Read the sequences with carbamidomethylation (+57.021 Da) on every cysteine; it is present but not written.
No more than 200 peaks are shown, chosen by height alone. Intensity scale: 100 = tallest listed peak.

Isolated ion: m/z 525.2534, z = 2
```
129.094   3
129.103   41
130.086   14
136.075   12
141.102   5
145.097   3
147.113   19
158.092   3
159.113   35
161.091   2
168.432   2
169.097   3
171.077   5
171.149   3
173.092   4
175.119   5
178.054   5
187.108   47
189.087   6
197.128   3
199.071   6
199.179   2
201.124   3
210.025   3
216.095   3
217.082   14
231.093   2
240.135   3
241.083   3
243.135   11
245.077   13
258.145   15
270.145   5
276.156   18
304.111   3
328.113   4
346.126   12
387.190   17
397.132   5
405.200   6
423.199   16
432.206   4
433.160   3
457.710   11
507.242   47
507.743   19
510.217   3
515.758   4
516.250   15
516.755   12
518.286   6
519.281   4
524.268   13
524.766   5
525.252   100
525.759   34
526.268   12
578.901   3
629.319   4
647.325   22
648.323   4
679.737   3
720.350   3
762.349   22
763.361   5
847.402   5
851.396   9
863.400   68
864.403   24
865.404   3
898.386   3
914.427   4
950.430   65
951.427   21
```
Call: VSTDELEEK
Confidence: firm
Mods: none
Elemental formula: C43H72N10O20
Calculated mass: 1048.4924 Da
Precursor error: -0.2 ppm
Share of listed intensity explained: 76%
Backbone bonds with an ion: 8 of 8
Protein match: Elongation factor 1-beta (efa1B, Q9GRF8)
Taxon: Dictyostelium discoideum
Neutral mass: 1048.492 Da
Stretches of unproven order: none
Annotated peaks: [(525.252, "precursor 2+"), (863.400, "y7"), (950.430, "y8"), (187.108, "b2"), (129.103, "y1-H2O"), (159.113, "a2"), (525.759, "precursor 2+ isotope"), (864.403, "y7 isotope"), (647.325, "y5"), (762.349, "y6"), (951.427, "y8 isotope"), (147.113, "y1"), (276.156, "y2"), (387.190, "y3-H2O"), (423.199, "y7-H2O 2+"), (258.145, "y2-H2O"), (516.250, "precursor-H2O 2+"), (130.086, "y1-NH3"), (217.082, "internal TD"), (245.077, "internal DE"), (516.755, "precursor-H2O 2+ isotope"), (346.126, "internal TDE"), (243.135, "internal EL"), (405.200, "y3"), (199.071, "internal TD-H2O"), (189.087, "internal ST"), (518.286, "y4"), (270.145, "b3-H2O"), (171.077, "internal ST-H2O"), (629.319, "y5-H2O"), (432.206, "y7 2+"), (328.113, "internal TDE-H2O"), (648.323, "y5 isotope"), (865.404, "y7 2nd isotope"), (433.160, "internal STDE"), (169.097, "b2-H2O"), (161.091, "internal ST-CO")]

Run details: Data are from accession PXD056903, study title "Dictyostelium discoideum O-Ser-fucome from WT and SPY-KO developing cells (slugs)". Sample source (organism): Dictyostelium discoideum. The sample was digested using trypsin. How were the spectra acquired? On Q Exactive Plus, using HCD.